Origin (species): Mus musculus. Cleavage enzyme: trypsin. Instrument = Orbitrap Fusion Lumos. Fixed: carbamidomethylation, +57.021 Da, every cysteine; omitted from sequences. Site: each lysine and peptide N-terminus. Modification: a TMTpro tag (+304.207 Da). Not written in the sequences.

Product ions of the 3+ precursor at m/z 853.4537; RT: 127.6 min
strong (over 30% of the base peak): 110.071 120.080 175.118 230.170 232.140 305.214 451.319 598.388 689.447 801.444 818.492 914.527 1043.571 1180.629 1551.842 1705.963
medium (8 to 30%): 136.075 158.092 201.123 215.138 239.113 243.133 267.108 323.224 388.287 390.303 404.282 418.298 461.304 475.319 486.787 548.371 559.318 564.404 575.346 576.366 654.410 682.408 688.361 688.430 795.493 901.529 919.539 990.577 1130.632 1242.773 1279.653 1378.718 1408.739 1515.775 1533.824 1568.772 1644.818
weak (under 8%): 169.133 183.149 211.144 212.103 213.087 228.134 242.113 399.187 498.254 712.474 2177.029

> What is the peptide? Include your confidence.
1) LGTLETACEVHEILEVLDGR (confidence 99%)

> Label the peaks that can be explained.
110.071 imm. H, 158.092 y1-NH3, 175.118 y1, 215.138 internal TL, 232.140 y2, 239.113 internal HE-CO, 243.133 internal LE, 267.108 internal HE, 305.214 tag ion, 390.303 a1, 418.298 b1, 475.319 b2, 548.371 a3, 559.318 y5, 576.366 b3, 688.361 y6, 689.447 b4, 801.444 y7, 818.492 b5, 901.529 b6-H2O, 914.527 y8, 919.539 b6, 990.577 b7, 1043.571 y9, 1180.629 y10, 1279.653 b9, 1378.718 b10, 1408.739 y12, 1515.775 b11, 1568.772 y13, 1644.818 b12

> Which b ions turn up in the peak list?
b1, b2, b3, b4, b5, b6, b7, b9, b10, b11 and b12.

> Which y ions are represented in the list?
y1, y2, y5, y6, y7, y8, y9, y10, y12 and y13.

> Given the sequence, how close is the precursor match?
The theoretical m/z is 853.4534, which gives an error of +0.4 ppm.

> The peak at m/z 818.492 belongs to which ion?
You are looking at b5 at m/z 818.492, which corresponds to the first 5 residues (LGTLE), charge 1+.